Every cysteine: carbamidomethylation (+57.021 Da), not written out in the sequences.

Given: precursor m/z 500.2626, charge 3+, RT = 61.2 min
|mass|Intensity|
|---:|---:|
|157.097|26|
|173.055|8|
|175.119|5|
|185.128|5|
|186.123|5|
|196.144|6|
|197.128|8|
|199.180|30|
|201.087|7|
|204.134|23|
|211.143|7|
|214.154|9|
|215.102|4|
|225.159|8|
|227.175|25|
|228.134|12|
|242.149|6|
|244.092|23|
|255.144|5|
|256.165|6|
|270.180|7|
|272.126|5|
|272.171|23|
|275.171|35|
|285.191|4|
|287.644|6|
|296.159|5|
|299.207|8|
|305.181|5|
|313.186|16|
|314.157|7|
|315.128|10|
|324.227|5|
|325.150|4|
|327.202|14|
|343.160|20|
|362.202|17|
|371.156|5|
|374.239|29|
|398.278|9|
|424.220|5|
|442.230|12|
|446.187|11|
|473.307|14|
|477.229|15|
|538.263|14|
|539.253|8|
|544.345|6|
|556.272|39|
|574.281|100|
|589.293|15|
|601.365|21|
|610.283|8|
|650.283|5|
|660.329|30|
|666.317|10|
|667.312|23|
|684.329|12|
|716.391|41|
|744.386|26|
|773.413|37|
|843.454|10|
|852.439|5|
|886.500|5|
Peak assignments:
y8 716.391
b5 556.272
y3 275.171
y4 374.239
internal DGA 244.092
y2 204.134
y7 601.365
internal AGVD 343.160
b3 313.186
internal GAVV 327.202
y5 473.307
b5-H2O 538.263
internal AGV 228.134
b4 442.230
b7 684.329
b7-H2O 666.317
internal AEN 315.128
a2 214.154
b6-NH3 610.283
internal AVV 270.180
b2 242.149
y6 544.345
y2-H2O 186.123
internal GVD 272.126
b3-NH3 296.159
b4-H2O 424.220
a3 285.191
Peptide matches: {"QIAENAGVDGAVVAGK": "strong, 90%"}
Modified residues: none | Chemical formula: C63H107N19O23 | Precursor mass error: -8.5 ppm | Intensity explained: 43% | Bonds covered: 12 of 15 | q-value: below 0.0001 | Protein: Chaperonin GroEL (groEL, Q5LV15) | Measured neutral mass: 1497.766 Da

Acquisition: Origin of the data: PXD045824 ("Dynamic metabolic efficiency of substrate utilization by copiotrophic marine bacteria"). The study covers Alteromonas macleodii and Ruegeria pomeroyi DSS-3. Experimental condition: strain: DSS-3; material: cells; medium: acetate. Digestion enzyme: trypsin. Analysis was carried out on Orbitrap Fusion.